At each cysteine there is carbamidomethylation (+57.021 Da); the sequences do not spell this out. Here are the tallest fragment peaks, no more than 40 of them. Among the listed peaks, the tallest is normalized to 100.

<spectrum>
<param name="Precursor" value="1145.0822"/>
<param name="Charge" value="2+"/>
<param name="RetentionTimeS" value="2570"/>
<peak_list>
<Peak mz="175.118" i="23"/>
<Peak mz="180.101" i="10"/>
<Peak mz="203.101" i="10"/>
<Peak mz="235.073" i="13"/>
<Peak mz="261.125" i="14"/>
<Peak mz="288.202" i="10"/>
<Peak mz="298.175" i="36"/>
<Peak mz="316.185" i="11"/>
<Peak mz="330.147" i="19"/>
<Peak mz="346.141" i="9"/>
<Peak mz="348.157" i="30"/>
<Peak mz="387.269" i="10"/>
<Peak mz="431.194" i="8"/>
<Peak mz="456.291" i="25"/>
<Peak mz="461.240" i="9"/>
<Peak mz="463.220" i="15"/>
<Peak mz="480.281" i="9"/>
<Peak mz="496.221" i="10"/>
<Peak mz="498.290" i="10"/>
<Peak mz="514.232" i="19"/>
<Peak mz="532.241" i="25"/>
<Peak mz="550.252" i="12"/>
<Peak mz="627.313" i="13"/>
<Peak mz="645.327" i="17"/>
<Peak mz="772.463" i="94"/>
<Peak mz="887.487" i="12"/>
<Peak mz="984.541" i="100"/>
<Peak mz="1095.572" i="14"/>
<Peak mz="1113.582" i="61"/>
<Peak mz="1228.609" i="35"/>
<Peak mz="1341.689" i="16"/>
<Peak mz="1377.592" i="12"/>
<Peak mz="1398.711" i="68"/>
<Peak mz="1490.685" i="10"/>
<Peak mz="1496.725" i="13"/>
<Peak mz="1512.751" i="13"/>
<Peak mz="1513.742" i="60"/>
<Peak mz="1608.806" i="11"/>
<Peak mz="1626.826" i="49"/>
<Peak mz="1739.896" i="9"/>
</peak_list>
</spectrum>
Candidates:
#1 TTIM[Oxidation]SIIN[Deamidated]GLDEPDTGQVVLR	high
Calculated mass: 2288.1570 Da
Matched intensity: 84%
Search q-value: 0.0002
Organism: Flavobacterium johnsoniae
Residues the ladder does not order: T15-V18
Peak annotations: y1 at 175.118, b2 at 203.101, int(M[Oxidation]S) at 235.073, int(IM[Oxidation]) at 261.125, y2 at 288.202, b3-H2O at 298.175, b3 at 316.185, int(IM[Oxidation]S-H2O) at 330.147, int(IM[Oxidation]S) at 348.157, y3 at 387.269, int(IM[Oxidation]SI) at 461.240, b4 at 463.220, b5-H2O at 532.241, b5 at 550.252, b6-H2O at 645.327, y7 at 772.463, y8 at 887.487, y9 at 984.541, y10-H2O at 1095.572, y10 at 1113.582, y11 at 1228.609, y12 at 1341.689, y13 at 1398.711, y14-NH3 at 1496.725, y14 at 1513.742, y15-H2O at 1608.806, y15 at 1626.826, y16 at 1739.896

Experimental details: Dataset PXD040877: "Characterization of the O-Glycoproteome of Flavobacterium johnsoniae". Derived from Flavobacterium johnsoniae UW101. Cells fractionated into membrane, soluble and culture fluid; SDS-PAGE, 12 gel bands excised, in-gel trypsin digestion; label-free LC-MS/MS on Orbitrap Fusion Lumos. Sample conditions: strain: UW101; material: soluble fraction; extract: SDS-PAGE gel bands, trypsin digest. Digested with trypsin. Data acquired on Orbitrap Fusion Lumos.